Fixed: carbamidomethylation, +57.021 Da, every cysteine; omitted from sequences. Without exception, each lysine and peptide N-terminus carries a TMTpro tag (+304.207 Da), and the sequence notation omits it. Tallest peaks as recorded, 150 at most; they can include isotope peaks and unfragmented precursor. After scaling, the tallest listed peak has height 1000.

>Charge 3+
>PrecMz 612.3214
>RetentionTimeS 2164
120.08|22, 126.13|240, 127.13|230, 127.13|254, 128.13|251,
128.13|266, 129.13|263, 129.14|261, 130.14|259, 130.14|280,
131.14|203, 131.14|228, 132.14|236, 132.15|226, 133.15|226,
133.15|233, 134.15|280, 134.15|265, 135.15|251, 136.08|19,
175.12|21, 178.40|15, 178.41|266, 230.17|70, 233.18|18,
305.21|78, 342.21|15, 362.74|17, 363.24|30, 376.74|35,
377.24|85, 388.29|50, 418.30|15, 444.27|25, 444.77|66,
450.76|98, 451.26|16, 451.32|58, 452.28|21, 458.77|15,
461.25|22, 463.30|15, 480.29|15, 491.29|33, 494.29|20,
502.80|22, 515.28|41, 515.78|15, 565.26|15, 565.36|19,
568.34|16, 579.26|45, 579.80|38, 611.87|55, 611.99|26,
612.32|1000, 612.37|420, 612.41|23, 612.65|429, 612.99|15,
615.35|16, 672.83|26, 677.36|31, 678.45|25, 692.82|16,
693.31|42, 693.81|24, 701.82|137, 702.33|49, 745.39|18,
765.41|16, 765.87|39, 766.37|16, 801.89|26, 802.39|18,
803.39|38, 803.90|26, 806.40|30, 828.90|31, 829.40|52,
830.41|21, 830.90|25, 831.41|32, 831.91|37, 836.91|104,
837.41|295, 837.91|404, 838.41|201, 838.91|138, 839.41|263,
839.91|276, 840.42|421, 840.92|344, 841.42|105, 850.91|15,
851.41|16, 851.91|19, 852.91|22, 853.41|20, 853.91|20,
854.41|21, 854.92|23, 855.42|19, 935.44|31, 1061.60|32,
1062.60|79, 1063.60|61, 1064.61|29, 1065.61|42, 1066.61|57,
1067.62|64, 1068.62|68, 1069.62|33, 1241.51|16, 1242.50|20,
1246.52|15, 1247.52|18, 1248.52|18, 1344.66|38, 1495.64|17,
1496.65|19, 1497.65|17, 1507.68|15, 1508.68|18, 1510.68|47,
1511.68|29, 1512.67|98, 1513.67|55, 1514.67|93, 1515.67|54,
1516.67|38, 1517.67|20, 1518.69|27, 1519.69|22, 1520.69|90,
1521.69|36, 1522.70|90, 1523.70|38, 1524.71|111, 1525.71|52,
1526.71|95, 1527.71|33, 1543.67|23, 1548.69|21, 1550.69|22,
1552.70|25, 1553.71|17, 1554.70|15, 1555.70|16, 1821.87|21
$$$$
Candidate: WGEEEAELNK and a sodium ion in place of a proton (+21.982 Da), position not fixed by the fragments [40%]
Precursor neutral mass: 1833.942 Da
Identified fragments: 126.13 reporter ion; 127.13 reporter ion; 127.13 reporter ion; 128.13 reporter ion; 128.13 reporter ion; 129.13 reporter ion; 129.14 reporter ion; 130.14 reporter ion; 130.14 reporter ion; 131.14 reporter ion; 131.14 reporter ion; 132.14 reporter ion; 132.15 reporter ion; 133.15 reporter ion; 133.15 reporter ion; 134.15 reporter ion; 134.15 reporter ion; 135.15 reporter ion; 305.21 intact tag; 450.76 y5++; 451.26 y5++ 13C; 451.32 y1; 463.30 a1; 491.29 b1; 515.28 y6++; 515.78 y6++ 13C; 565.36 y2; 579.80 y7++; 612.32 precursor+++; 612.65 precursor+++ 13C; 612.99 precursor+++ 13C2; 672.83 y9++; 677.36 b3; 678.45 y3; 806.40 b4; 935.44 b5; 1344.66 y9

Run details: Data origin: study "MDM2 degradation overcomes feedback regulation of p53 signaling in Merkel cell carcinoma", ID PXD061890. Source species: Homo sapiens. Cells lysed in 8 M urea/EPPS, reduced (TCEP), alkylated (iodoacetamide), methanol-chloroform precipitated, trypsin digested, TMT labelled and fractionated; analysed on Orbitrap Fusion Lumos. Peptides were generated by digestion with trypsin. Acquisition details: instrument Orbitrap Fusion Lumos, fragmentation HCD.